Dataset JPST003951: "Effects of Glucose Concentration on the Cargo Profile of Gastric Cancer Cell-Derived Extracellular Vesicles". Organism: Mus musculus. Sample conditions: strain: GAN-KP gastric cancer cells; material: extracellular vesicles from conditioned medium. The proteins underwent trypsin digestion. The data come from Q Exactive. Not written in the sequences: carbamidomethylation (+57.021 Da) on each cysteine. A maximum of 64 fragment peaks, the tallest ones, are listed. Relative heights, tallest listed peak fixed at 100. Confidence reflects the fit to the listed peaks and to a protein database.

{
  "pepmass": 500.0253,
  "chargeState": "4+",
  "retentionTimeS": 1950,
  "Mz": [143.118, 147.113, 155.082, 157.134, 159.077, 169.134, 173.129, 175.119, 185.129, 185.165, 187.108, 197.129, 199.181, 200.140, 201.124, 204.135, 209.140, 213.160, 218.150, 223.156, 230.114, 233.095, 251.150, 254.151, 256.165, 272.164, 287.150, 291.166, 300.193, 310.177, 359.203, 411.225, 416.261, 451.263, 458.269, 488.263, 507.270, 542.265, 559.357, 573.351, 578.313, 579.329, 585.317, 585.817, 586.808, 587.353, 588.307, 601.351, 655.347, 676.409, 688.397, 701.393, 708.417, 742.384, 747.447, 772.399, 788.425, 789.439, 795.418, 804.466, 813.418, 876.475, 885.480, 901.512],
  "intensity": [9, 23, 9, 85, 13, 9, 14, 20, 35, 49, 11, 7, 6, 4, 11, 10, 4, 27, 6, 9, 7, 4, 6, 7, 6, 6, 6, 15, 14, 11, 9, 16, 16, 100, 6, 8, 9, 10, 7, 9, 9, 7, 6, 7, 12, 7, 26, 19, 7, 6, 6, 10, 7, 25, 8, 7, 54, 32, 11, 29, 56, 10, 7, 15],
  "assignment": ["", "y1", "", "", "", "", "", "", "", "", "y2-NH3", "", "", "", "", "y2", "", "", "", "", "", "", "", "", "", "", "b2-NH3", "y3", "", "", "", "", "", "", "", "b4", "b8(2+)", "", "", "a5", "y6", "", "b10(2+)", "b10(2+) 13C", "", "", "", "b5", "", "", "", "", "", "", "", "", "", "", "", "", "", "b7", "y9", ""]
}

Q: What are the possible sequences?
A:
* FRPSLFQHVGLHSSLSGK [near certain]

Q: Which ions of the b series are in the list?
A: b4, b5, b7, b8 and b10.

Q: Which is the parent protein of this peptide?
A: Alpha-1,3-mannosyl-glycoprotein 4-beta-N-acetylglucosaminyltransferase A (Mgat4a, Q812G0), residues 354 to 371.